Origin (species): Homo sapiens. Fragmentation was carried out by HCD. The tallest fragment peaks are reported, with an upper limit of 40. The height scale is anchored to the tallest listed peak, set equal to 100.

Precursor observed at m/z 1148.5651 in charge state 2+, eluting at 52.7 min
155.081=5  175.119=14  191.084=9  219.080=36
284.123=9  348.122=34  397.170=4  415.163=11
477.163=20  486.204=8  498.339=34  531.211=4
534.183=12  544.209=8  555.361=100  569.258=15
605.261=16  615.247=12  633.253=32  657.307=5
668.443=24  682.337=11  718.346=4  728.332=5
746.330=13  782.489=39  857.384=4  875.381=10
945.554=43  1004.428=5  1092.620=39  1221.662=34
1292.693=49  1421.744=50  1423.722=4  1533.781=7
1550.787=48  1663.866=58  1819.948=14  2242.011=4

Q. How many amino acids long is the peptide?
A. 20 residues long.

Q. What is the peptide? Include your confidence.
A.
- M(ox)AEEGVLEEAEFYNIGPLIR - 99%

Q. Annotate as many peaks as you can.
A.
555.361  y5
1663.866  y14
1421.744  y12
1292.693  y11
1550.787  y13
945.554  y8
782.489  y7
1092.620  y9
219.080  b2
348.122  b3
1221.662  y10
498.339  y4
633.253  b6
668.443  y6
477.163  b4
605.261  a6
569.258  b6-CH4SO
175.119  y1
1819.948  y16
746.330  b7
534.183  b5
615.247  b6-H2O
682.337  b7-CH4SO
875.381  b8
284.123  b3-CH4SO
191.084  a2
728.332  b7-H2O
1004.428  b9
155.081  b2-CH4SO
718.346  a7